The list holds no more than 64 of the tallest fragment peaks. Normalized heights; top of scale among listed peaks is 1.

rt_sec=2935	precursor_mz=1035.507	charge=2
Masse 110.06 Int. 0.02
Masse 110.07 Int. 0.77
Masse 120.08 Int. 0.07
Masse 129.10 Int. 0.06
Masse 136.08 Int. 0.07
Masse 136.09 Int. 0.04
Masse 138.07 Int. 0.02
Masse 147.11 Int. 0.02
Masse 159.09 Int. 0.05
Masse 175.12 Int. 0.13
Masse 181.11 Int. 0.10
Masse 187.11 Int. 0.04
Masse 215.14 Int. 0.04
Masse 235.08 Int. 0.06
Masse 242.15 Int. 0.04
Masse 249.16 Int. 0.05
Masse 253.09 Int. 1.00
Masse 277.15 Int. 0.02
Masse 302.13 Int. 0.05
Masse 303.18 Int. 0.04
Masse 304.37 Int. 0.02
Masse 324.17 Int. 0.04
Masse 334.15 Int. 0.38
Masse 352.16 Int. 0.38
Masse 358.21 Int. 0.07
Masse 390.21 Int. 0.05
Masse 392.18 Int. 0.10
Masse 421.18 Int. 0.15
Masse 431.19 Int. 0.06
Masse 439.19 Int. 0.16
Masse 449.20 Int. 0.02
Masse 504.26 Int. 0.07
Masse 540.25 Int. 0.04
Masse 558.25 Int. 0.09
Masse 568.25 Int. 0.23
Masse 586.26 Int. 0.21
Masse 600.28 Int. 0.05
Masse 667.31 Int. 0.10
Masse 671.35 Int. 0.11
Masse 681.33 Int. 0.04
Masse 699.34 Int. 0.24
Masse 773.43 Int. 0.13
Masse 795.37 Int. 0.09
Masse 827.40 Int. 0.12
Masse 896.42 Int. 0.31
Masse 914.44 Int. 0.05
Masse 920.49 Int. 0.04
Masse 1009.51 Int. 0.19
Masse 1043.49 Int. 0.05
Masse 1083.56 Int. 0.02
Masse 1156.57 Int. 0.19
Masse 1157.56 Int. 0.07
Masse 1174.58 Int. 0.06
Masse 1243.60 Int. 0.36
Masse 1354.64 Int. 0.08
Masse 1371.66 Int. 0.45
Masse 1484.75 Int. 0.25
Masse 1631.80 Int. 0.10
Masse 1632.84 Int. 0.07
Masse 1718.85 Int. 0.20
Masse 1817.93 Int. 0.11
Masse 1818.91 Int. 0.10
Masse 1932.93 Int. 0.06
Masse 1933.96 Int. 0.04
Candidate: HDISFLNSFVTQYQSGAR
How sure: near certain
Chemical formula: C92H136N26O29 | Theoretical neutral mass: 2068.9967 Da | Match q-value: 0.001 | Protein: Uncharacterized protein (PCOR1329_LOCUS79870, A0ABN9XVY5) | Stretches of unproven order: I3-F5, L6-N7, V10-Q12, Y13-Q14, G16-A17
Assignments: 110.07 (imm(H)), 120.08 (imm(F)), 136.08 (imm(Y)), 175.12 (y1), 235.08 (b2-H2O), 253.09 (b2), 303.18 (y3), 390.21 (y4), 600.28 (b5), 681.33 (y6), 827.40 (b7), 896.42 (b8-H2O), 914.44 (b8), 1009.51 (y9), 1043.49 (b9-H2O), 1156.57 (y10), 1243.60 (y11), 1371.66 (b12-H2O), 1817.93 (y16), 1932.93 (y17)

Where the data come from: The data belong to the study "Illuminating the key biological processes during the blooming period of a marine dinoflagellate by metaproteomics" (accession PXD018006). The material is from Prorocentrum donghaiense. Sample conditions: material: cells (field phytoplankton); setting: coastal sea, dinoflagellate bloom area; extract: tryptic peptides, high-pH reversed-phase fraction. Enzymatic digestion was performed using trypsin. How were the spectra acquired? On Q Exactive HF, using HCD.